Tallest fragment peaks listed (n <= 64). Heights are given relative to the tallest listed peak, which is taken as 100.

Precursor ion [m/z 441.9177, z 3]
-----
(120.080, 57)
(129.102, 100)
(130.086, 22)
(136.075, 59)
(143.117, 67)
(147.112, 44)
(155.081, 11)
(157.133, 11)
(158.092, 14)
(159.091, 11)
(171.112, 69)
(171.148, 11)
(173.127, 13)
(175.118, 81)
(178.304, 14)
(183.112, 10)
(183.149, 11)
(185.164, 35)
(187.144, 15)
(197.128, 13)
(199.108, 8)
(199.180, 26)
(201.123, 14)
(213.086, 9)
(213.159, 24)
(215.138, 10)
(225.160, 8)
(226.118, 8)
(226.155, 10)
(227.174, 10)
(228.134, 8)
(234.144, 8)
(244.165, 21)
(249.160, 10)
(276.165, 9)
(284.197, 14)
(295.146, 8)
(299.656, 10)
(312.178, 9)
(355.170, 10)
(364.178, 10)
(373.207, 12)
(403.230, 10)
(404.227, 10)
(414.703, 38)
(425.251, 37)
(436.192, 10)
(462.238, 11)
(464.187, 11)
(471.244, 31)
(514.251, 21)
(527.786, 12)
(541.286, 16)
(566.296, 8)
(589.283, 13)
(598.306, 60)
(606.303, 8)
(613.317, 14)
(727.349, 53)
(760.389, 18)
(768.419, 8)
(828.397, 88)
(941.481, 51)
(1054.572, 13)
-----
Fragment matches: 175.118 is y1, 276.165 is y2, 404.227 is y3, 541.286 is y4, 598.306 is y5, 299.656 is y5 2+, 727.349 is y6, 364.178 is y6 2+, 828.397 is y7, 414.703 is y7 2+, 941.481 is y8, 471.244 is y8 2+, 1054.572 is y9, 527.786 is y9 2+, 171.112 is b2, 158.092 is y1-NH3, 355.170 is y6-H2O 2+, 462.238 is y8-H2O 2+, 143.117 is a2, 185.164 is int(VL-CO), 187.144 is int(LT-CO), 197.128 is int(LT-H2O), 199.180 is int(LL-CO), 213.159 is int(VL), 215.138 is int(LT), 227.174 is int(LL), 284.197 is int(AVL)
Best match: VAVLLTEGHQTR
Estimated confidence: very strong, 99%
Chemical formula: C57H98N18O18
Monoisotopic mass: 1322.7306 Da
Share of listed intensity explained: 55%
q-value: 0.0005
Precursor neutral mass: 1322.731 Da
Order not shown by the fragments: V1-A2

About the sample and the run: Digestion protease: trypsin. For these measurements the instrument was Orbitrap Fusion Lumos.